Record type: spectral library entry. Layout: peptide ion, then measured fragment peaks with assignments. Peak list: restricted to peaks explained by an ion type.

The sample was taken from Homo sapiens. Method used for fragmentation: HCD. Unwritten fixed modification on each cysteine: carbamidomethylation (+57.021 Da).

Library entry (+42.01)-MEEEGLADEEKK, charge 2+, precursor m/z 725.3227
102.056 43 imm E
104.053 14 imm M
129.103 20 y(1)-H2O
146.064 55 a(1)
147.113 21 y(1)
174.058 100 b(1)
241.082 26 int. EE-H2O
259.093 73 int. EE
275.208 45 y(2)
303.101 70 b(2)
404.253 11 y(3)
432.143 24 b(3)
565.271 14 y(10)-H2O^2
574.280 13 y(10)^2
600.192 13 b(5)-H2O
618.202 21 b(5)
629.789 46 y(11)-H2O^2
638.799 19 y(11)^2
648.324 23 y(5)
719.352 56 y(6)
832.440 21 y(7)
889.461 90 y(8)
1018.508 77 y(9)
Match confidence: 99%